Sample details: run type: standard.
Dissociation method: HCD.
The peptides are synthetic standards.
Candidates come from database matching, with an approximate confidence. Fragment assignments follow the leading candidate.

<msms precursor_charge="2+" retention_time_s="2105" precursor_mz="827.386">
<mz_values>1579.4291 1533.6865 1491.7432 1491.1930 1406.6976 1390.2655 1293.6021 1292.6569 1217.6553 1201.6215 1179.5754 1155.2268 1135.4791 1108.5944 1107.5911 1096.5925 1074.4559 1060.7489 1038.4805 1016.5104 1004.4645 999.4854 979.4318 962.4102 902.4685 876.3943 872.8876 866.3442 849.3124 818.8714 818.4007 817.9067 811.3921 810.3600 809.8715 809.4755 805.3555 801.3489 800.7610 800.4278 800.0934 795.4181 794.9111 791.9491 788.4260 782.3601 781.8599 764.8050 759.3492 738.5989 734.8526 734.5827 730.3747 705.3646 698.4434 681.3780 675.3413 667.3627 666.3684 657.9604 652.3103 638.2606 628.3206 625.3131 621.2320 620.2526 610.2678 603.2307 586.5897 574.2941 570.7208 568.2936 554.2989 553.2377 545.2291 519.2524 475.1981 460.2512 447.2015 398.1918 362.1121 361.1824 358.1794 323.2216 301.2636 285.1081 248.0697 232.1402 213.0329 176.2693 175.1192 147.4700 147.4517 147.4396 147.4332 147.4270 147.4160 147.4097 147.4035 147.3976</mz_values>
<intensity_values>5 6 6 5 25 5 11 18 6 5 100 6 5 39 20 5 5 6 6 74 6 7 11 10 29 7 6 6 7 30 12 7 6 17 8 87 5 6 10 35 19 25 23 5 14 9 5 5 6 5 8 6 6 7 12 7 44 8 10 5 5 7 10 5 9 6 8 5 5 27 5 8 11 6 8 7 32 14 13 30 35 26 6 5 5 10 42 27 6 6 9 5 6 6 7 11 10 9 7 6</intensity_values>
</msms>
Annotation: 175.1192 -> y1 +R, 232.1402 -> y2 +G, 361.1824 -> y3 +E, 460.2512 -> y4 +V, 574.2941 -> y5 +N, 675.3413 -> y6 +T, 788.4260 -> y7 +L, 902.4685 -> y8 +N, 1016.5104 -> y9 +N, 1179.5754 -> y10 +Y, 1292.6569 -> y11 +L, 1406.6976 -> y12 +N, 248.0697 -> b2 +SC[+57.0215], 362.1121 -> b3 +N, 475.1981 -> b4 +L, 638.2606 -> b5 +Y, 866.3442 -> b7 +NN, 979.4318 -> b8 +L, 999.4854 -> y9-NH3, 620.2526 -> b5-H2O, 621.2320 -> b5-NH3, 849.3124 -> b7-NH3, 962.4102 -> b8-NH3, 447.2015 -> a4, 610.2678 -> a5, 818.8714 -> prec-NH3++
ID: SC[+57.0215]NLYNNLTNVEGR
Reliability: firm
PTMs: carbamidomethylation on C2 | Calculated monoisotopic mass: 1652.7577 Da | Explained intensity: 46% | Cleavages seen: 12 of 13 | Neutral mass: 1652.757 Da